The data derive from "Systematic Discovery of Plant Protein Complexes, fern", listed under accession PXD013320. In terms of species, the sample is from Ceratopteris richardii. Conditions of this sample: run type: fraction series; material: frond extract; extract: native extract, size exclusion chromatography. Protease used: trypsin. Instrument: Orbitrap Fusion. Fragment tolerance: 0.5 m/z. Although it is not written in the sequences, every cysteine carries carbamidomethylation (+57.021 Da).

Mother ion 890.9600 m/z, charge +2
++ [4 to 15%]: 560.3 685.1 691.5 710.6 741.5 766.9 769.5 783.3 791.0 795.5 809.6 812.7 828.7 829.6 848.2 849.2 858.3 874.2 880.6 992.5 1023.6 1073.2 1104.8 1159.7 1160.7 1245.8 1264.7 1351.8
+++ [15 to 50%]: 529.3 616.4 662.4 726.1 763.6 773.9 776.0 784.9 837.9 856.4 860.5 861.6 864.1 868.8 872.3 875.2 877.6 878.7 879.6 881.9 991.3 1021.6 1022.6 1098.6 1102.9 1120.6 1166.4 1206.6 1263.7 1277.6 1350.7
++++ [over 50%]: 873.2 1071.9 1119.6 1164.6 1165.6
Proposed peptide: IVFASGSPFTDVELGGGK
Certainty: secure, 99%
Modifications: none | Chemical formula: C81H125N19O26 | Mass error: +0.6 ppm | Backbone bonds with an ion: 6 of 17 | Measured neutral mass: 1779.905 Da | Order not fixed by the main ion series: I1-V2, F3-A4, F9-K18
Matched peaks:
  1119.6 y11
  881.9 precursor-H2O++
  784.9 y16++
  1120.6 y11 isotope
  1350.7 y14
  1022.6 y10
  1263.7 y13
  662.4 b7
  1206.6 y12
  1023.6 y10 isotope
  1351.8 y14 isotope
  1264.7 y13 isotope
  741.5 b8-H2O
  560.3 y6 or y11++